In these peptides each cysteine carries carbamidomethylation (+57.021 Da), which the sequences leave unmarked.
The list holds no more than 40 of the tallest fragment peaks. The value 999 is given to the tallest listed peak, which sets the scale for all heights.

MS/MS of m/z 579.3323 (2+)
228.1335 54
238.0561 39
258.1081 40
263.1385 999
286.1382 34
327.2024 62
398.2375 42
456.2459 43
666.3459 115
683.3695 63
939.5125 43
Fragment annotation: 263.1385 (y2), 286.1382 (b3), 456.2459 (b5), 683.3695 (b7), 666.3459 (b7-17), 228.1335 (internal NL), 258.1081 (internal GEA), 327.2024 (internal VNL), 398.2375 (internal AVNL)
Top hit: VGEAVNLVIPF (strong)
Molecular formula: C55H88N12O15
Calculated mass: 1156.6492 Da
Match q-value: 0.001
Source protein: Myosin-binding protein C, slow-type (Mybpc1, A0A571BEN1)
Residues: 822-832
Organism: Mus musculus
Measured neutral mass: 1156.650 Da

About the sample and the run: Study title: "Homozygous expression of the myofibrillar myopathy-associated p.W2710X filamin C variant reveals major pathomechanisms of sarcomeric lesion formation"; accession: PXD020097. Biological source: Mus musculus. The study examines homozygous knock-in mice carrying the myofibrillar myopathy-associated filamin C p.W2711X truncation to uncover mechanisms of sarcomeric lesion formation. Type I and type II fibers were laser-microdissected from soleus muscle of homozygous and wild-type mice and compared by label-free spectral-counting proteomics. Conditions of this sample: material: soleus muscle fiber sarcoplasm, laser-microdissected; extract: tryptic digest. Digestion protease: trypsin. These spectra were measured on Q Exactive.